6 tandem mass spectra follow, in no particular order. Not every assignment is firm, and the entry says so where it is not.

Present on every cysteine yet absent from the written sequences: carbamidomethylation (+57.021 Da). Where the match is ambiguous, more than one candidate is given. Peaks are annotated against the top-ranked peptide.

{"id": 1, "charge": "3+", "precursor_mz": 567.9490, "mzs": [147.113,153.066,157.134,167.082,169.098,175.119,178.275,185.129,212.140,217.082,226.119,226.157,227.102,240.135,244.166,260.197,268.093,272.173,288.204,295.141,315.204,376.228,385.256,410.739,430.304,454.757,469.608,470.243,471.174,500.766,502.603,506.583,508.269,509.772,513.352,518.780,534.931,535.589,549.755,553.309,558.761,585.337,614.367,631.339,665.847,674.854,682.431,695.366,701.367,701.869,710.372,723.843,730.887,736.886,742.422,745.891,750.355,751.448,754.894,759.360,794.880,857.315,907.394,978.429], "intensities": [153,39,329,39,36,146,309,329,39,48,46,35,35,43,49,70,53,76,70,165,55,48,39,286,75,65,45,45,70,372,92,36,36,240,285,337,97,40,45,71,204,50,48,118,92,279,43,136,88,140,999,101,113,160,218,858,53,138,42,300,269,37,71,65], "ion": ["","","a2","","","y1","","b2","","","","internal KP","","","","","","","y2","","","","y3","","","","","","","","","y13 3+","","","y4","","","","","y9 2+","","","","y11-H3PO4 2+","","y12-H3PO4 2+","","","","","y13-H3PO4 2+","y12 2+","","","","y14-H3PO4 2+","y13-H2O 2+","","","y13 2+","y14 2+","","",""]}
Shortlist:
1. IAASS[+79.9663]SFRSSDKPIR | 55%
2. IAASSS[+79.9663]FRSSDKPIR | 30%

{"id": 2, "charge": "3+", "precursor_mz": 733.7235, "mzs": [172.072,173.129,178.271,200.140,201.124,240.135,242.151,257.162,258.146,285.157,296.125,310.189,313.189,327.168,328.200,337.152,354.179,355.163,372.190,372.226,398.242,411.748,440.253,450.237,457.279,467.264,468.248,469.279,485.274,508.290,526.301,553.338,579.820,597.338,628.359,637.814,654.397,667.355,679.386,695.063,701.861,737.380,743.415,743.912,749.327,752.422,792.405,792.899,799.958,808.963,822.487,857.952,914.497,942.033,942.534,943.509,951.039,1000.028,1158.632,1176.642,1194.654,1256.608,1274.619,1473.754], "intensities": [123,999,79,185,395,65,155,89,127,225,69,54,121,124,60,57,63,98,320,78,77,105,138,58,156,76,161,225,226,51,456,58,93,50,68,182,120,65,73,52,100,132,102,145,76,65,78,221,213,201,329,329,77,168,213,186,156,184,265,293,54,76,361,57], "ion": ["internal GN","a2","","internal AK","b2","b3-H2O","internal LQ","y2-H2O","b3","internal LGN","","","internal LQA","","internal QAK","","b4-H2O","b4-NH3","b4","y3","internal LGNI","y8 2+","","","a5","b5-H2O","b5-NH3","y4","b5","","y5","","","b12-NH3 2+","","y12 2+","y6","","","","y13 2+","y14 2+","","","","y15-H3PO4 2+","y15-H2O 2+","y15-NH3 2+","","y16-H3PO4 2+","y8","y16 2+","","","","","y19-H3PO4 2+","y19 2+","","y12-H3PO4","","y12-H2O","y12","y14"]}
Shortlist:
1. SLGNILQAKPTSS[+79.9663]PAKGPPQK | 75%
2. SLGNILQAKPTS[+79.9663]SPAKGPPQK | 20%

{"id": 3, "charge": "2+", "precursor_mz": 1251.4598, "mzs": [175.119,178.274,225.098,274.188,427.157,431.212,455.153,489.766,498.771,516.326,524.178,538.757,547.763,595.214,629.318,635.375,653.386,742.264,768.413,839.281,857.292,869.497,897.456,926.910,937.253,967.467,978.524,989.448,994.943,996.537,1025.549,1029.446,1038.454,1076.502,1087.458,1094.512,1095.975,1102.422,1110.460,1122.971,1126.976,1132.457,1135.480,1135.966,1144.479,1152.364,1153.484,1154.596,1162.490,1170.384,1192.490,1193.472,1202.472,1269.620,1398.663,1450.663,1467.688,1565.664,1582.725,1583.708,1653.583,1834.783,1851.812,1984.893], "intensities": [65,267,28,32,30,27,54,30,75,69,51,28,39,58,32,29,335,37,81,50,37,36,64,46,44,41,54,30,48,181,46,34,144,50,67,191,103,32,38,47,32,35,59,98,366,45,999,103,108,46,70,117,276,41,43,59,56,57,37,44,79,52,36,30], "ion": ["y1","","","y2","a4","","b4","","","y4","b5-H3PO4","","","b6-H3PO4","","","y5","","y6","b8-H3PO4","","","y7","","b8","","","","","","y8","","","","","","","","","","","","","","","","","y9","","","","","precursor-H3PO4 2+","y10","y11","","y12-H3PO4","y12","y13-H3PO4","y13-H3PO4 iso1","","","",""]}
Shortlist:
1. DDSHS[+79.9663]AEDS[+79.9663]EDEKEDHKNVR | 95%
2. DDS[+79.9663]HSAEDS[+79.9663]EDEKEDHKNVR | 5%

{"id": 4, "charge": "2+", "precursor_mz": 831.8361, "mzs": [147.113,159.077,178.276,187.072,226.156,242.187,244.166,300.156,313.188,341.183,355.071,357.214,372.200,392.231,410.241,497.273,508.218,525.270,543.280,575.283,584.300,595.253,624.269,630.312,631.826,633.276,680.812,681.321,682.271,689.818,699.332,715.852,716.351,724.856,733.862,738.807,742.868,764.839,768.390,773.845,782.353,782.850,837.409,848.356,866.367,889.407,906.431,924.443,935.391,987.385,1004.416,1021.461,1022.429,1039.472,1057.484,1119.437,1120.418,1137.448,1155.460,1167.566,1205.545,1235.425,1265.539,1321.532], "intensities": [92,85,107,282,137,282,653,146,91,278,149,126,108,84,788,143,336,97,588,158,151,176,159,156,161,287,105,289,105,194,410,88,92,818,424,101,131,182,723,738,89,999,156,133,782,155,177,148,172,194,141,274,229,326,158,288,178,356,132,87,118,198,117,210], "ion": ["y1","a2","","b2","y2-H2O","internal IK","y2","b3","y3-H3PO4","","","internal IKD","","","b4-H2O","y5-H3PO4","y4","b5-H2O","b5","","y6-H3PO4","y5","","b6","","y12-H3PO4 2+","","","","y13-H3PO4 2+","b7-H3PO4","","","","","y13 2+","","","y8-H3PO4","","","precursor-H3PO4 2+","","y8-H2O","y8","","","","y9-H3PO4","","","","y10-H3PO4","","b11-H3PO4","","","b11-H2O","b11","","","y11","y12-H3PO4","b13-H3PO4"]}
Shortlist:
1. GEIKDSS[+79.9663]PSSSPS[+79.9663]PK | 99%

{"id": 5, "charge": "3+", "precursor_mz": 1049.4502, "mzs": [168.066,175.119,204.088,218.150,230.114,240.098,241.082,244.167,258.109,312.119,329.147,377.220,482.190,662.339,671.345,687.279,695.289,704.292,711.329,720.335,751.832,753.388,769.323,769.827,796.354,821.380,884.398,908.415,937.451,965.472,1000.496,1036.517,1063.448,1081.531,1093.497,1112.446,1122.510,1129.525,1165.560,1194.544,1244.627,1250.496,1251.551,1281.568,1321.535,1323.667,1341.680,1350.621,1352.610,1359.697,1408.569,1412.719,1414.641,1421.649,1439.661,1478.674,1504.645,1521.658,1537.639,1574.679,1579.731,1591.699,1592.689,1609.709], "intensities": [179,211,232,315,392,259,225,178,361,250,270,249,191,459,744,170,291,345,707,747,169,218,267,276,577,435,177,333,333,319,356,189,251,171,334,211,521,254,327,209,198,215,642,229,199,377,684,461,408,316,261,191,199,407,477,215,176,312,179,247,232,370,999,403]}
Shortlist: unassigned

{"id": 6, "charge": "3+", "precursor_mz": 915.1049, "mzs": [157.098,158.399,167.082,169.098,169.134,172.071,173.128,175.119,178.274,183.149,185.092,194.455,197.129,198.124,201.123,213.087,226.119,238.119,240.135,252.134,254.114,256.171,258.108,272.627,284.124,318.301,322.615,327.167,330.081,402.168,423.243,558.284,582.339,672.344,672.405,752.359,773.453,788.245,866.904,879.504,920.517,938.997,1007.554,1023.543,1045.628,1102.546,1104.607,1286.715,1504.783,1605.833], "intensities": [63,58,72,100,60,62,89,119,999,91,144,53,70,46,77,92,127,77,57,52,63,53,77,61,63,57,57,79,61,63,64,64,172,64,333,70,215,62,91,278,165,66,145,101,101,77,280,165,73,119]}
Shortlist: none found

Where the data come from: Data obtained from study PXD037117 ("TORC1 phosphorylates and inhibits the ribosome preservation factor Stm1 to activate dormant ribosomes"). The study's record names Saccharomyces cerevisiae and Homo sapiens. The study asks how TORC1 controls dormant ribosomes held by the preservation factor Stm1 under rapamycin or nitrogen starvation, and whether TORC1 phosphorylates Stm1 on re-feeding; the mammalian ortholog SERBP1 is also studied. Source instrument: Orbitrap Fusion Lumos.